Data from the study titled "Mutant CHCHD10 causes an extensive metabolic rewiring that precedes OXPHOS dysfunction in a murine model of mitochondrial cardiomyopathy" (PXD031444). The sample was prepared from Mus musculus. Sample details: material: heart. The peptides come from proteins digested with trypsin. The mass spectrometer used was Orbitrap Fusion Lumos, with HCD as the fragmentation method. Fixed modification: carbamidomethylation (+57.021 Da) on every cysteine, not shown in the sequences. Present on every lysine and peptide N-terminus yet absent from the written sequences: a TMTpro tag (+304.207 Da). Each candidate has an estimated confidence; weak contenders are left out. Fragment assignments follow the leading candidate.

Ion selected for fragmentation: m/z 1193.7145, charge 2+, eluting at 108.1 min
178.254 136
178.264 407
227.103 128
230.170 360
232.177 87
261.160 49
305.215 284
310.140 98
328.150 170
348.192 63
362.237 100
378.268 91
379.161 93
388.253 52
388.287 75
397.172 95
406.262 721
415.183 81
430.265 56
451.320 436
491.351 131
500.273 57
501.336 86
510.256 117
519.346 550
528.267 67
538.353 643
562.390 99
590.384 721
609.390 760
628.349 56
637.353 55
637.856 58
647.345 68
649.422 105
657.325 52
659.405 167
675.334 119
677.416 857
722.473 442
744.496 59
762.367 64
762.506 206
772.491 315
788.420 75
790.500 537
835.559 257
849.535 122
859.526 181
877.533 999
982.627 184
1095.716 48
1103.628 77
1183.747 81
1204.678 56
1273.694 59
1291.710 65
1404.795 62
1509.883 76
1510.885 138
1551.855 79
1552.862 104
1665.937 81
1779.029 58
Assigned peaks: {"internal PE": 227.103, "internal LF": 261.160, "intact tag": 305.215, "internal PET-H2O": 310.140, "internal PET": 328.150, "internal SLF": 348.192, "a1": 378.268, "b1": 406.262, "internal SPET": 415.183, "y1": 451.320, "a2": 491.351, "b2-H2O": 501.336, "b2": 519.346, "internal PETSL": 528.267, "y2": 538.353, "a3": 562.390, "b3": 590.384, "y3": 609.390, "a4": 649.422, "b4-H2O": 659.405, "internal PETSLF": 675.334, "b4": 677.416, "y4": 722.473, "a5": 762.506, "b5-H2O": 772.491, "b5": 790.500, "y5": 835.559, "a6": 849.535, "b6-H2O": 859.526, "b6": 877.533, "y6": 982.627, "y7": 1095.716, "b8": 1103.628, "b9": 1204.678, "b10-H2O": 1273.694, "b10": 1291.710, "b11": 1404.795, "y11": 1509.883, "y11 isotope": 1510.885, "b12": 1551.855, "b12 isotope": 1552.862, "y14-H2O": 1779.029}
Leading candidate: TLASLSPETSLFIIASK (confidence 99%)
Modifications: only the fixed ones
Calculated monoisotopic mass: 2385.4016 Da
Precursor error: +5.4 ppm
Share of listed intensity explained: 82%
Bond coverage: 15 of 16
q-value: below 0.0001
Neutral mass: 2385.414 Da